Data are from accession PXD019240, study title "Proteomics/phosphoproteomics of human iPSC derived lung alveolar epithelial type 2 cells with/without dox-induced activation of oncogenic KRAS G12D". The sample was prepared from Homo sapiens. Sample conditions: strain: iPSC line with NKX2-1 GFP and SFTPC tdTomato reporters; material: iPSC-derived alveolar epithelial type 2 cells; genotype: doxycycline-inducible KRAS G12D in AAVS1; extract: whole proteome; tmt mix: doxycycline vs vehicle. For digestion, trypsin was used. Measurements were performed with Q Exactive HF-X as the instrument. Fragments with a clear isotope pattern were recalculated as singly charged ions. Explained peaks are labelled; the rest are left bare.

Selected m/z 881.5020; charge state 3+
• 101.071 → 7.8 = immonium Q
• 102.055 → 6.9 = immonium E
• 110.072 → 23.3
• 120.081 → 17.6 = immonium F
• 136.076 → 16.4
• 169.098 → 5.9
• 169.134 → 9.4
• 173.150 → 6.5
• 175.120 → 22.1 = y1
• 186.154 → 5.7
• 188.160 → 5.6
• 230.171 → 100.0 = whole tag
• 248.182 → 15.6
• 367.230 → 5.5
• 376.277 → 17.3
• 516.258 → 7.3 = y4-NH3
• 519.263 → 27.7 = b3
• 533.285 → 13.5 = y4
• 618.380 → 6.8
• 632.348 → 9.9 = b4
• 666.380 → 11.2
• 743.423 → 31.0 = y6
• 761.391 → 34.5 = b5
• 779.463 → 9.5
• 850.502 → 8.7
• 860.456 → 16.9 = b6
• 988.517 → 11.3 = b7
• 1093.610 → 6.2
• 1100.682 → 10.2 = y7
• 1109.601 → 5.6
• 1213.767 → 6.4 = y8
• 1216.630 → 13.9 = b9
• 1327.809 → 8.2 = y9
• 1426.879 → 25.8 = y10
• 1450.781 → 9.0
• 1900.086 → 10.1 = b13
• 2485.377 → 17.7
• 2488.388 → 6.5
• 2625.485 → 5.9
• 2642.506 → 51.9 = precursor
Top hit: (tmt)-SSDLEVQLDVNLK(tmt)PLPFNR
Est. probability: 99%
Alternative assignments: none found
Modified residues: a TMT 6/10/11-plex tag on the N-terminus and a TMT 6/10/11-plex tag on K13; Monoisotopic mass: 2641.4845 Da; Backbone bonds with an ion: 12 of 18